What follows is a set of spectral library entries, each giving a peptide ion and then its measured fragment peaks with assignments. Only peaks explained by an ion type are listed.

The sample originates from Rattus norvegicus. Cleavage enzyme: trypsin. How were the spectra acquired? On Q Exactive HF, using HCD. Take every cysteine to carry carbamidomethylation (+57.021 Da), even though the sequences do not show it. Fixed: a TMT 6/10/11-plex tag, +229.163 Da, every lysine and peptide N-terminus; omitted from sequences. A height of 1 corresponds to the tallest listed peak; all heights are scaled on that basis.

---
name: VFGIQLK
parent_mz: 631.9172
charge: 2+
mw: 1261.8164
masses: [120.0811,230.1705,301.2438,329.2385,376.2759,476.3081,489.3621,533.3270,617.4202,646.4142,730.5037,774.4753,787.5276,887.5568,934.5911]
heights: [0.13,1.00,0.30,0.54,0.77,0.16,0.19,0.16,0.18,0.17,0.06,0.15,0.21,0.10,0.43]
annotation: ["Imm-F","intact tag","a1","b1","y1","b2","y2","b3","y3","b4","y4","b5","y5","b6","y6"]
ID confidence: near certain, 99%

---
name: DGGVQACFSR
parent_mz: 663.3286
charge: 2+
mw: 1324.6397
masses: [101.0714,112.0869,120.0814,133.0428,158.0921,175.1193,230.1707,245.1240,345.1970,459.2389,558.3134,654.3184,686.3684,757.4106,768.3419,917.4337,981.4597]
heights: [0.18,0.18,0.40,0.18,0.20,1.00,0.94,0.22,0.48,0.14,0.28,0.30,0.44,0.42,0.16,0.35,0.71]
annotation: ["Imm-Q","Imm-R-NH3","Imm-F","Imm-C(cam)","y1-NH3","y1","intact tag","y2-NH3","b1","b3","b4","precursor-H2O++","b5","b6","y6","b7","y9"]
ID confidence: near certain, 99%